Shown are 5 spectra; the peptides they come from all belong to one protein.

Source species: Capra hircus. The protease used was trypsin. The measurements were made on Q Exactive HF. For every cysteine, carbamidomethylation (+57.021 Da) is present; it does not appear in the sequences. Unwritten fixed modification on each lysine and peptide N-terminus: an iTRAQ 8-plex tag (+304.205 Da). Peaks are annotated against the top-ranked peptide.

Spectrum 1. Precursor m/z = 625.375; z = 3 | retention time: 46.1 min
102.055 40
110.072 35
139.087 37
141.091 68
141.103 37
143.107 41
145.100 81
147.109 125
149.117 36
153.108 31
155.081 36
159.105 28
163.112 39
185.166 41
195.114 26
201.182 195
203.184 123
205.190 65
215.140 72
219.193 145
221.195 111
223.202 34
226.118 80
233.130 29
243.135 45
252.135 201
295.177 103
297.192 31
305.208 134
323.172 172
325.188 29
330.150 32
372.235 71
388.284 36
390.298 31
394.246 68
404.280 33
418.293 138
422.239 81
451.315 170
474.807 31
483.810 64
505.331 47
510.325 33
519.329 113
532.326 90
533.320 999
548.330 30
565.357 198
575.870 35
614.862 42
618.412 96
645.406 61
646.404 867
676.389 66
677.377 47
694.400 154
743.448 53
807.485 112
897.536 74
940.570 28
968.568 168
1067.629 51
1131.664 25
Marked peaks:
451.32 y1
565.36 y2
694.40 y3
807.49 y4
1131.66 y8
614.86 y9^2+
418.29 b1
533.32 b2
646.40 b3
743.45 b4
897.54 b6
968.57 b7
1067.63 b8
548.33 y2-NH3
676.39 y3-H2O
677.38 y3-NH3
390.30 a1
505.33 a2
618.41 a3
940.57 a7
155.08 int(PG)
195.11 int(PP)
226.12 int(PGA)
252.14 int(PPG)
323.17 int(PPGA)
325.19 int(PGAV)
422.24 int(PPGAV)
102.06 imm. E
Proposed peptide: IDIPPGAVLENK 0.99

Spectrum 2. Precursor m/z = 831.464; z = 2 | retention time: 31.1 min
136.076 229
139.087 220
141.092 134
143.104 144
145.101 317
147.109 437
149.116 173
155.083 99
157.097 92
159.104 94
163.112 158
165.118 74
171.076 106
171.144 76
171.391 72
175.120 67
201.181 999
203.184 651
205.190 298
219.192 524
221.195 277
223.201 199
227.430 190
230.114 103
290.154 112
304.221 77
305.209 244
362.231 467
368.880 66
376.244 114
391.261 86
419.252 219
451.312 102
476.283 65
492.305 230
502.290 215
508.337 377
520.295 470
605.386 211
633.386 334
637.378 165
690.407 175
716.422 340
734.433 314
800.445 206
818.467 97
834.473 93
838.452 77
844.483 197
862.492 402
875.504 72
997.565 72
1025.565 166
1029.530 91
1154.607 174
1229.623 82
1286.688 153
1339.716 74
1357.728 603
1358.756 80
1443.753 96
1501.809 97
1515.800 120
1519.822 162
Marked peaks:
451.31 y1
508.34 y2
637.38 y3
800.45 y4
362.23 b1
419.25 b2
520.30 b3
633.39 b4
734.43 b5
862.49 b6
1025.57 b7
1154.61 b8
502.29 b3-H2O
716.42 b5-H2O
844.48 b6-H2O
391.26 a2
492.31 a3
605.39 a4
997.57 a7
136.08 imm. Y
305.21 cleaved tag
Proposed peptide: GGTLTQYEGK 0.99

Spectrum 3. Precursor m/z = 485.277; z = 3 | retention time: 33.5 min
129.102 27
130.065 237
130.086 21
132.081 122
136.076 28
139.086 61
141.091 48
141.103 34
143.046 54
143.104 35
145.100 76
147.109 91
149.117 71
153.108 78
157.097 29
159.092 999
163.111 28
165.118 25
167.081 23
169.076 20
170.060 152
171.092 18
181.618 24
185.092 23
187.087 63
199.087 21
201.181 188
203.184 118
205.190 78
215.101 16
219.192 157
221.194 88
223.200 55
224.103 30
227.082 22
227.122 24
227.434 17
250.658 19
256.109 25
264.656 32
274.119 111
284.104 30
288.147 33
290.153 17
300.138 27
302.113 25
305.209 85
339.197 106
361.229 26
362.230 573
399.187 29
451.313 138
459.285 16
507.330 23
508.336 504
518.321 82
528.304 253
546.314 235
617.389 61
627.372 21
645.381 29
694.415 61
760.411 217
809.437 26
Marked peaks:
451.31 y1
508.34 y2
694.42 y3
809.44 y4
362.23 b1
459.29 b2
546.31 b3
645.38 b4
760.41 b5
339.20 y3-NH3^2+
528.30 b3-H2O
627.37 b4-H2O
518.32 a3
617.39 a4
215.10 int(VD)
302.11 int(DW)
399.19 int(PSVD)
159.09 imm. W
305.21 cleaved tag
Proposed peptide: GPSVDWGK 0.99

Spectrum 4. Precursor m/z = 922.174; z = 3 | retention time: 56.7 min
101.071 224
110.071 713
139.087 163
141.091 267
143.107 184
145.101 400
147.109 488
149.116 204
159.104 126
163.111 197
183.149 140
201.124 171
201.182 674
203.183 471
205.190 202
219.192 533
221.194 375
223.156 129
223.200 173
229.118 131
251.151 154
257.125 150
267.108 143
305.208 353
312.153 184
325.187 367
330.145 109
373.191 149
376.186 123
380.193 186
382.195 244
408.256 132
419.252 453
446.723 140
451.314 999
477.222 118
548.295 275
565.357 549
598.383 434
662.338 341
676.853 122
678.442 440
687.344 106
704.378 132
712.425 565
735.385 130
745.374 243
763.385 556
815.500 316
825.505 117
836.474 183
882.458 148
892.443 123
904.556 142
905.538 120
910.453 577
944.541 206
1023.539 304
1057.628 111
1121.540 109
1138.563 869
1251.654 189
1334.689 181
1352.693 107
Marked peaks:
451.31 y1
565.36 y2
678.44 y3
815.50 y4
408.26 y4^2+
944.54 y5
1057.63 y6
419.25 b1
548.30 b2
662.34 b3
763.39 b4
910.45 b5
1023.54 b6
1138.56 b7
1251.65 b8
1352.69 b9
745.37 b4-H2O
892.44 b5-H2O
1121.54 b7-NH3
1334.69 b9-H2O
735.39 a4
882.46 a5
201.12 int(TV)
223.16 int(HL-CO)
229.12 int(LD)
251.15 int(HL)
257.13 int(QQ)
267.11 int(EH)
376.19 int(FLD)
380.19 int(IEH)
101.07 imm. Q
110.07 imm. H
305.21 cleaved tag
Proposed peptide: NENTFLDLTVQQIEHLNK 0.99

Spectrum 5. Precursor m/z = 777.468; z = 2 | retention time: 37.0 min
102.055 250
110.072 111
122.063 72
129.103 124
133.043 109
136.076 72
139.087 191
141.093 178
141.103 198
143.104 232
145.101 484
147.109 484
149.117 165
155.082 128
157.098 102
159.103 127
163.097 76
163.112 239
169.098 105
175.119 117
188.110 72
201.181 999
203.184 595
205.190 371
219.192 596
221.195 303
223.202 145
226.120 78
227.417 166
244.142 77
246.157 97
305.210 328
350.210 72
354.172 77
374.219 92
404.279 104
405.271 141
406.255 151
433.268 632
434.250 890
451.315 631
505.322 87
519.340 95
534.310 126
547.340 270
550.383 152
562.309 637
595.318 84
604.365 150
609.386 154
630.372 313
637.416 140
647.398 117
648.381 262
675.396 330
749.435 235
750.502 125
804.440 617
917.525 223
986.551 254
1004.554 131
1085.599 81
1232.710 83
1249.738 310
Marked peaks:
451.32 y1
550.38 y2
637.42 y3
750.50 y4
433.27 b1
562.31 b2
675.40 b3
804.44 b4
917.53 b5
1004.55 b6
986.55 b6-H2O
1085.60 b7-H2O
405.27 a1
534.31 a2
647.40 a3
102.06 imm. E
305.21 cleaved tag
Proposed peptide: QELELSVK 0.99

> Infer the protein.
UTP--glucose-1-phosphate uridylyltransferase (UGP2, A0A8C2QV41).

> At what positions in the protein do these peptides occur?
QELELSVK (35-42), GPSVDWGK (79-86), NENTFLDLTVQQIEHLNK (143-160), GGTLTQYEGK (301-310), IDIPPGAVLENK (495-506).

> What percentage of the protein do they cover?
Together they cover 56 out of 517 residues (11%).